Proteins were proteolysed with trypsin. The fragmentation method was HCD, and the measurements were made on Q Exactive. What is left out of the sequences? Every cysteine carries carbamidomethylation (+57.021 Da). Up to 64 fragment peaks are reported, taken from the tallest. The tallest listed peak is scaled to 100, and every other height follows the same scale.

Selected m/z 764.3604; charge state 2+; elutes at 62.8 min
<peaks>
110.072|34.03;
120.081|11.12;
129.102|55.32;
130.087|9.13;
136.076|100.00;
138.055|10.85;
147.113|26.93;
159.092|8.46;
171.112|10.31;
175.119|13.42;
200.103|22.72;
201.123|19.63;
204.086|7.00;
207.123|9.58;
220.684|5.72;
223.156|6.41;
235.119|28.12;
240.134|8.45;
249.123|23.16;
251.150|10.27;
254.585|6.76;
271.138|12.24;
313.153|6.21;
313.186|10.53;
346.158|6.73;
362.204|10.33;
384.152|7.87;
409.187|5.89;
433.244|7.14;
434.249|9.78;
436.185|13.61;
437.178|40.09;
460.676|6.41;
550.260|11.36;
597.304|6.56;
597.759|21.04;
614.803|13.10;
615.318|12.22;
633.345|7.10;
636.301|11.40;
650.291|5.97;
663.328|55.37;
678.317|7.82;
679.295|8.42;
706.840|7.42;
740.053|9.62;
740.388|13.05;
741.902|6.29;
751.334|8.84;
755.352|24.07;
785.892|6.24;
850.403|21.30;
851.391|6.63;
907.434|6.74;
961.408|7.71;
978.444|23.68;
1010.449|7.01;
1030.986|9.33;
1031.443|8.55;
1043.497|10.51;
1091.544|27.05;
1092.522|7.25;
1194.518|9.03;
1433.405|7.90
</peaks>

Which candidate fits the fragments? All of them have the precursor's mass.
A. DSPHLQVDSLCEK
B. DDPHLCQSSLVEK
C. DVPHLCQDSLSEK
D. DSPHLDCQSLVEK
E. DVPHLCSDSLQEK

A, i.e. DSPHLQVDSLCEK. Ion matches (b and y): 14 for A, 2 for B, 3 for C, 8 for D and 2 for E.

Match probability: 99%
Fragment annotation: 147.113 -> y1, 436.185 -> y3, 636.301 -> y5, 751.334 -> y6, 850.403 -> y7, 978.444 -> y8, 1091.544 -> y9, 614.803 -> y10++, 663.328 -> y11++, 706.840 -> y12++, 437.178 -> b4, 550.260 -> b5, 678.317 -> b6, 1092.522 -> b10, 129.102 -> y1-H2O, 130.087 -> y1-NH3, 755.352 -> p-H2O++, 110.072 -> imm H